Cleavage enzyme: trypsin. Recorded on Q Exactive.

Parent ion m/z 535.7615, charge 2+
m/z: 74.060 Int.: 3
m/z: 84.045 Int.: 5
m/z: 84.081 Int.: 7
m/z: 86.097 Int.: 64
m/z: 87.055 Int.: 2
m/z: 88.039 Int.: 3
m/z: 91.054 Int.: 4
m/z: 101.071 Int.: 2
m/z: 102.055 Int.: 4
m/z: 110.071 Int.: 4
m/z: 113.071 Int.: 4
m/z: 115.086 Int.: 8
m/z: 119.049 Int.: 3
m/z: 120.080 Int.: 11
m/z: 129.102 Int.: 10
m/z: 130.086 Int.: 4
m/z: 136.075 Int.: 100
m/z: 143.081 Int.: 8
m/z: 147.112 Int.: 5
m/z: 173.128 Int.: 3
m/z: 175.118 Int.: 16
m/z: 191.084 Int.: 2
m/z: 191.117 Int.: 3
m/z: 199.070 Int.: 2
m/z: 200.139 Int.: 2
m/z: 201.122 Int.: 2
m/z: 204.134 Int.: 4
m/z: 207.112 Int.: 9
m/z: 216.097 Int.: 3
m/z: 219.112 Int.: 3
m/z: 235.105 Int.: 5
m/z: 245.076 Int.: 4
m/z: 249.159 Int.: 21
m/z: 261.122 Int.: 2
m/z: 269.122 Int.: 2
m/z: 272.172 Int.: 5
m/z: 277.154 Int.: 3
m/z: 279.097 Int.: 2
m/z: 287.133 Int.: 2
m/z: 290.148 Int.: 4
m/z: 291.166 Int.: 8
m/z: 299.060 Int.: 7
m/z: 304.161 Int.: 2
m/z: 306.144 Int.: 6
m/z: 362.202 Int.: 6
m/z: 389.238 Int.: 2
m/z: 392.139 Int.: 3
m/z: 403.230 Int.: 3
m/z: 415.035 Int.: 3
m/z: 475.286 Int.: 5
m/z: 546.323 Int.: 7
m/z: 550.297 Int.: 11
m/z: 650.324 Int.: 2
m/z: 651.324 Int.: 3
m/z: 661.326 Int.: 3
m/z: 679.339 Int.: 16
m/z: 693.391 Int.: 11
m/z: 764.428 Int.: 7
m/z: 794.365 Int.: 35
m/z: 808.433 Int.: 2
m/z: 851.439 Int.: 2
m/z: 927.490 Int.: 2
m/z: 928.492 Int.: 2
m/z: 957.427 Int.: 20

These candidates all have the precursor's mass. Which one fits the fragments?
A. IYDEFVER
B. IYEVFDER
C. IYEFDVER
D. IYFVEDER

A, namely IYDEFVER. b and y ion matches: 8 for A, 5 for B, 6 for C and 5 for D.

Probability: 0.99
Matched peaks: 84.045 [imm(E-H2O)]; 86.097 [imm(L/I)]; 88.039 [imm(D)]; 102.055 [imm(E)]; 120.080 [imm(F)]; 136.075 [imm(Y)]; 175.118 [y1]; 245.076 [internal DE]; 249.159 [a2]; 277.154 [b2]; 279.097 [internal YD]; 287.133 [y2-NH3]; 304.161 [y2]; 403.230 [y3]; 550.297 [y4]; 661.326 [y5-H2O]; 679.339 [y5]; 794.365 [y6]; 957.427 [y7]